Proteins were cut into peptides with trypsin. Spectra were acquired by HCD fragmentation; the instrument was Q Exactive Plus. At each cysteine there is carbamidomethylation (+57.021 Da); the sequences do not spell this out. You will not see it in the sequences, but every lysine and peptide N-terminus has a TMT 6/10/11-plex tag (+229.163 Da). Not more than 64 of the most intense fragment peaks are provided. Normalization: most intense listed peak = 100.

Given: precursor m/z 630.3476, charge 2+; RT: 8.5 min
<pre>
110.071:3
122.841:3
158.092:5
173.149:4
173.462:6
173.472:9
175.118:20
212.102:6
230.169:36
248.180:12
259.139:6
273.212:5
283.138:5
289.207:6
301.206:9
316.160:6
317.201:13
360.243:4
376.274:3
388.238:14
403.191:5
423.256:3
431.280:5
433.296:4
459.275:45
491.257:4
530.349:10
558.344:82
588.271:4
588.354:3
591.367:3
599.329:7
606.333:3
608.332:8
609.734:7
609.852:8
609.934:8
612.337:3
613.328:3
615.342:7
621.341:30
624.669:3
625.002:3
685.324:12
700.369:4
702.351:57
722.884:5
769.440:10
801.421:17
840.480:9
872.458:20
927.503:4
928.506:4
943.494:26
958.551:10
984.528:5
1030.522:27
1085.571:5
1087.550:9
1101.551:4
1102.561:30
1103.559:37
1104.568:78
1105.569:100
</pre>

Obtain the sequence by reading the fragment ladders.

At charge 2+, a precursor m/z of 630.3476 gives a neutral mass of 1258.681 Da.

y series, read from the C-terminus, beginning at water plus a proton (19.018):
y1 175.118: +156.100 = R
y ion 491.257: +316.139 = maybe C(+57.02) + R; order not shown
y ion 702.351: +211.094 = maybe N + P; order not shown
y ion 801.421: +99.070 = V
y ion 872.458: +71.037 = A
y ion 943.494: +71.036 = A
From the final y ion to the full peptide (MH+): 316.19 = S with the terminal +229.16

For the b series, read from the N-terminus and start from a proton (1.007):
b1 317.201: +316.194 = S with the terminal +229.16
b2 388.238: +71.037 = A
b3 459.275: +71.037 = A
b4 558.344: +99.069 = V
b6 769.440: +211.096 = maybe N + P; order not shown
b7 840.480: +71.040 = A
b8 927.503: +87.023 = S
b9 984.528: +57.025 = G
b10 1085.571: +101.043 = T
MH+ less water exceeds the last b ion by 156.11, corresponding to R

Combined: SAAV<gap 211.096>ASGTR. These steps give only the mass of each gap.

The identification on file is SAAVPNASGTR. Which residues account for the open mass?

PN weighs 211.096, for the gap of 211.096.
The peptide's calculated mass is 1258.683 Da.

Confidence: 99%
Peak labels: y1-NH3 at 158.092, y1 at 175.118, internal-PN at 212.102, tag ion at 230.169, y2-NH3 at 259.139, internal-PNA at 283.138, a1 at 289.207, y3-NH3 at 316.160, b1 at 317.201, a2 at 360.243, b2 at 388.238, y4-NH3 at 403.191, a3 at 431.280, b3 at 459.275, y5 at 491.257, a4 at 530.349, b4 at 558.344, y6-NH3 at 588.271, precursor-H2O²⁺ at 621.341, y7-NH3 at 685.324, y7 at 702.351, b6 at 769.440, y8 at 801.421, b7 at 840.480, y9 at 872.458, b8 at 927.503, b8+i at 928.506, y10 at 943.494, b9 at 984.528, b10 at 1085.571